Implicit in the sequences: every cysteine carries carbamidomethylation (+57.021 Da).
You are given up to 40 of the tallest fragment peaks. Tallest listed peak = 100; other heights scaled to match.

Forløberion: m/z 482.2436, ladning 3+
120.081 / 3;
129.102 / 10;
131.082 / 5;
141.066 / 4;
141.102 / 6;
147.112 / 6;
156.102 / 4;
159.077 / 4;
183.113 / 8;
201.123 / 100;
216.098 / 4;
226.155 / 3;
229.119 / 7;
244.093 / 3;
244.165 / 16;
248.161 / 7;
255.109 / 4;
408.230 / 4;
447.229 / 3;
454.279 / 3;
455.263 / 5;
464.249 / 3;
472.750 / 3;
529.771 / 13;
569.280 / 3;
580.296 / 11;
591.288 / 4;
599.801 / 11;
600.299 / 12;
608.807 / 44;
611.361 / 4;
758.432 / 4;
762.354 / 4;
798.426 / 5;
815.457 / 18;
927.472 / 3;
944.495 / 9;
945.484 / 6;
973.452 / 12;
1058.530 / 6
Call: DLGTNEGFRPNPK (99%)
Mods: none | Elemental formula: C62H97N19O21 | Monoisotopic mass: 1443.7106 Da | Explained intensity: 83% | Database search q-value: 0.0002 | From protein: Meiotic sister-chromatid recombination protein 6, mitochondrial (MSC6, Q08818) | Protein positions: 662-674 | Species: Saccharomyces cerevisiae | Neutral mass: 1443.709 Da | Order not fixed by the main ion series: D1-L2, P10-N11
Ions assigned:
| m/z | ion |
|---|---|
| 147.11 | y1 |
| 244.17 | y2 |
| 455.26 | y4 |
| 611.36 | y5 |
| 758.43 | y6 |
| 815.46 | y7 |
| 408.23 | y7++ |
| 944.50 | y8 |
| 472.75 | y8++ |
| 1058.53 | y9 |
| 529.77 | y9++ |
| 580.30 | y10++ |
| 608.81 | y11++ |
| 229.12 | b2 |
| 129.10 | y1-H2O |
| 226.16 | y2-H2O |
| 798.43 | y7-NH3 |
| 927.47 | y8-NH3 |
| 599.80 | y11-H2O++ |
| 600.30 | y11-NH3++ |
| 201.12 | a2 |
| 131.08 | internal-GT-CO |
| 141.07 | internal-GT-H2O |
| 159.08 | internal-GT |
| 216.10 | internal-TN |
| 244.09 | internal-NE |
| 120.08 | immonium F |

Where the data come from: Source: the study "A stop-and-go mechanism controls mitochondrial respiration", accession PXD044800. The sample was prepared from Saccharomyces cerevisiae. The sample: material: mitochondria. The protein sample was treated with trypsin for digestion. What were the spectra measured on? Orbitrap Exploris 480.